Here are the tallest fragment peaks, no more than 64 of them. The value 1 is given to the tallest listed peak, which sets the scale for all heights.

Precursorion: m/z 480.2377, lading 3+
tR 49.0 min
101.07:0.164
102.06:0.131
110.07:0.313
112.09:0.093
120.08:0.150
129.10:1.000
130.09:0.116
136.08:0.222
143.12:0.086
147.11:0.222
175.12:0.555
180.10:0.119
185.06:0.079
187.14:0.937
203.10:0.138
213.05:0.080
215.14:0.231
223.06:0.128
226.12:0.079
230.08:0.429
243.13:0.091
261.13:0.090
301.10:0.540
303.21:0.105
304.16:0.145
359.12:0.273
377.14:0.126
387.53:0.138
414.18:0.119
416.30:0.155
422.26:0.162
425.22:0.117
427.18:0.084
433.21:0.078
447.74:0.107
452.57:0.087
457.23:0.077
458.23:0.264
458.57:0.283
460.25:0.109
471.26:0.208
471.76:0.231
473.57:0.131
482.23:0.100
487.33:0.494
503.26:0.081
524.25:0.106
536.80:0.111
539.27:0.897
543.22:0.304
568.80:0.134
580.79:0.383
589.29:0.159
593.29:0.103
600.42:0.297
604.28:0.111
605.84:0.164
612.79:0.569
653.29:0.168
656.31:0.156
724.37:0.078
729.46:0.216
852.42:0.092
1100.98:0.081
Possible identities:
1. TLM(ox)PQQYKEER, probability 0.99
Elemental formula: C61H99N17O21S
Intensity explained: 35%
Backbone bonds with an ion: 7 of 10
Neutral mass: 1437.691 Da
Order not shown by the fragments: T1-L2, P4-Q5, Y7-K8
Interpreted peaks:
- 101.07: immonium Q
- 102.06: immonium E
- 112.09: immonium R-NH3
- 136.08: immonium Y
- 175.12: y1
- 187.14: a2
- 215.14: b2
- 304.16: y2
- 433.21: y3
- 482.23: y7-NH3++
- 539.27: y8++
- 580.79: y9-CH4SO++
- 604.28: y9-NH3++
- 612.79: y9++
- 724.37: y5
- 852.42: y6
Probably mixed in: DNELALKR, charge 2, m/z 479.77; its peaks: b2 230.08, y2 303.21, b3 359.12, y3 416.30, y4 487.33, y5 600.42, y6 729.46

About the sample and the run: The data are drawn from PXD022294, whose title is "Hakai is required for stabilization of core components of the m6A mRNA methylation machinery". The sample derives from Drosophila melanogaster. Recorded for this sample: strain: S2R+; material: cells; genotype: control knockdown (lacZ dsRNA). Digestion: trypsin. The peptide ions were fragmented by HCD; the mass spectrometer was Q Exactive Plus.